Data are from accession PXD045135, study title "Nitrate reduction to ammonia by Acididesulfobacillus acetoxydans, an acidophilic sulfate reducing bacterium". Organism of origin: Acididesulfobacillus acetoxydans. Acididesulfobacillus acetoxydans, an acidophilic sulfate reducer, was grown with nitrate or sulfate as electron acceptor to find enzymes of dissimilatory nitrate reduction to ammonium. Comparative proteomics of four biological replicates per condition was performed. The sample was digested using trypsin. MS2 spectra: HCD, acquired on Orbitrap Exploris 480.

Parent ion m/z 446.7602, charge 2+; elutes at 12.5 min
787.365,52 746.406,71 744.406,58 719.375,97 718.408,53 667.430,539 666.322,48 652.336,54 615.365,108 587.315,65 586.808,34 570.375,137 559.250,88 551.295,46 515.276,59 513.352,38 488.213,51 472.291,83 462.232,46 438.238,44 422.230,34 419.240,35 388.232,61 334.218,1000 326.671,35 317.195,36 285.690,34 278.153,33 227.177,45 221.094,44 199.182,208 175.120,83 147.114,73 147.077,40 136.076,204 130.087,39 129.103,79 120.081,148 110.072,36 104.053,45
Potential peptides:
1) YRVPVMK: fair, 70%
2) something unlisted: speculative, 30%
Neutral mass: 891.506 Da
What each peak is: imm. M 104.053, y1-18 129.103, y1-17 130.087, imm. Y 136.076, y1 147.114, y2 278.153, b3 419.240, b5 615.365, a6 718.408, b6 746.406